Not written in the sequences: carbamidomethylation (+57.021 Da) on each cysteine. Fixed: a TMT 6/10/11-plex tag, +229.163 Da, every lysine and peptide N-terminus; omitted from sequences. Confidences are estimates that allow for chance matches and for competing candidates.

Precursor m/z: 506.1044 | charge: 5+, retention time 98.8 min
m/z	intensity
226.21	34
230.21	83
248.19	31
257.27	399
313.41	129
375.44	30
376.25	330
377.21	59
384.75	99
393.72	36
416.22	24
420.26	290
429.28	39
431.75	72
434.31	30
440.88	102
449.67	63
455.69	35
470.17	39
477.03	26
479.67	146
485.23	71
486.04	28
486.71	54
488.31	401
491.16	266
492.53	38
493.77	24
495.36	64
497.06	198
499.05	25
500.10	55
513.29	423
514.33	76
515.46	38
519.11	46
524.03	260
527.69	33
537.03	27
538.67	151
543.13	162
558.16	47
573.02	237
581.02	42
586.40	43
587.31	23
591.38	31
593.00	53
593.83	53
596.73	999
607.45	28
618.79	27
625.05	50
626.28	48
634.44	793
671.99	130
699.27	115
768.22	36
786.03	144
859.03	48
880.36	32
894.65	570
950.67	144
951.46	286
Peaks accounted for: {"y1": 376.25, "y2": 513.29, "y2²⁺": 257.27, "b2": 485.23, "b3": 586.40, "b12³⁺": 524.03, "b13²⁺": 859.03, "b13³⁺": 573.02, "b14²⁺": 894.65, "b14³⁺": 596.73, "b15²⁺": 951.46, "y6²⁺ or b11-H2O³⁺": 479.67, "b15³⁺ or y9-H2O²⁺": 634.44, "y1 M+1": 377.21, "b2 M+1": 486.04, "y2 M+1": 514.33}
Interpretation: RVTSIADRLNVDFALIHK
Estimated probability: 99%
Molecular formula: C108[13C]8H194N30[15N]2O30
Calculated mass: 2525.4848 Da
Error: +0.3 ppm
Share of listed intensity explained: 56%
Bond coverage: 8 of 17
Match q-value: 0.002
Precursor neutral mass: 2525.486 Da
Order not shown by the fragments: R1-V2, S4-D12

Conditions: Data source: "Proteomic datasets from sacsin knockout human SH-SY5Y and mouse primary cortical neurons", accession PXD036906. The biological source of the sample is Mus musculus. Digestion of the proteins employed trypsin. The experiment used CID for fragmentation. Fragment masses are of low resolution, good to about 0.5 m/z.